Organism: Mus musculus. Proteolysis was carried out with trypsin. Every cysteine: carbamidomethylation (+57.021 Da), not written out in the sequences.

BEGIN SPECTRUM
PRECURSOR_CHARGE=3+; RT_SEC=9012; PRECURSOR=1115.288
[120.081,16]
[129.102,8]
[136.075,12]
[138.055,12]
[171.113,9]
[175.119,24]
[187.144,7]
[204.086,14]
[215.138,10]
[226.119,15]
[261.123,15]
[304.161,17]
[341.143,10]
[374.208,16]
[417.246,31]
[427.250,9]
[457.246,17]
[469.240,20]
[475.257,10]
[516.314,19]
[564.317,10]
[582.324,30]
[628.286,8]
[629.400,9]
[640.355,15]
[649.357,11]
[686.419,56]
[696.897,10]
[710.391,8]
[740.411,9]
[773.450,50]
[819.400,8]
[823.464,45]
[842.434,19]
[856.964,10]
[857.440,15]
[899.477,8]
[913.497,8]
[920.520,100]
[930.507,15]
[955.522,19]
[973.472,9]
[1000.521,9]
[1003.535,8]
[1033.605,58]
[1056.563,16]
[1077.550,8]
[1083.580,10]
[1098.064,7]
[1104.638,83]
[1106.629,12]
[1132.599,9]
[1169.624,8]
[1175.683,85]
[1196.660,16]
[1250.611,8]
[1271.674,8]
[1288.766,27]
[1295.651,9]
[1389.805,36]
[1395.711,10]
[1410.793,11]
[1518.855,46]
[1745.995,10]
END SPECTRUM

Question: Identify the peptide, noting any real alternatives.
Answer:
1. AGIPQDKIPYITLSTGGIETLAAIFSGLVIER [0.99]

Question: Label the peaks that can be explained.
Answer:
m/z 175.119: y1
m/z 304.161: y2
m/z 417.246: y3
m/z 516.314: y4
m/z 629.400: y5
m/z 686.419: y6
m/z 773.450: y7
m/z 1033.605: y9
m/z 1104.638: y10
m/z 1175.683: y11
m/z 1288.766: y12
m/z 1389.805: y13
m/z 1518.855: y14
m/z 1745.995: y17
m/z 710.391: b7
m/z 823.464: b8
m/z 920.520: b9
m/z 1083.580: b10
m/z 1196.660: b11
m/z 649.357: b12²⁺
m/z 1410.793: b13
m/z 856.964: b17²⁺
m/z 913.497: b18²⁺
m/z 640.355: b12-H2O²⁺
m/z 696.897: b13-H2O²⁺
m/z 740.411: b14-H2O²⁺
m/z 171.113: int(GI)
m/z 187.144: int(IT-CO)
m/z 215.138: int(IT)
m/z 226.119: int(PQ)
m/z 261.123: int(PY)
m/z 341.143: int(PQD)
m/z 374.208: int(IPY)
m/z 469.240: int(PQDK)
m/z 475.257: int(PYIT)
m/z 582.324: int(PQDKI)
m/z 120.081: imm. F
m/z 136.075: imm. Y

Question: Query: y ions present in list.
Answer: y1, y2, y3, y4, y5, y6, y7, y9, y10, y11, y12, y13, y14 and y17.

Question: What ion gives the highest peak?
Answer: The peak at m/z 920.520 is assigned to b9, which represents the first 9 residues (AGIPQDKIP), charge 1+.

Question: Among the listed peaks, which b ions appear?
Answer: b7, b8, b9, b10, b11, b12, b13, b17 and b18.